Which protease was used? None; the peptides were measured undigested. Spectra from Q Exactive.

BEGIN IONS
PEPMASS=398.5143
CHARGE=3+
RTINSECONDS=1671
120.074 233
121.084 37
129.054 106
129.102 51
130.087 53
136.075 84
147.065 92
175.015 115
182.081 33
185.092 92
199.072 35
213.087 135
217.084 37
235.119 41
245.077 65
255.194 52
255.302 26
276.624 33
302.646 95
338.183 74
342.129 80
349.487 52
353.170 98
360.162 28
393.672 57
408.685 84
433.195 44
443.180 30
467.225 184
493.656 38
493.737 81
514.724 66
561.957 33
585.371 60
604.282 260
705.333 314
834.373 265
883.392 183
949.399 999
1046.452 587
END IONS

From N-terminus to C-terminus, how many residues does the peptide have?
Its length is 9 residues.

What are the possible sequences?
#1 FPDETHERY	very high, 99%

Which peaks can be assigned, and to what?
136.075 is Imm-Y; 182.081 is y1; 185.092 is int. PD-CO; 213.087 is int. PD; 217.084 is int. DE-CO; 245.077 is int. DE; 302.646 is y4++; 338.183 is y2; 342.129 is int. PDE; 349.487 is y8+++; 353.170 is y5++; 408.685 is y6-H2O++; 443.180 is int. PDET; 467.225 is y3; 514.724 is y8-H2O++; 604.282 is y4; 705.333 is y5; 834.373 is y6; 949.399 is y7; 1046.452 is y8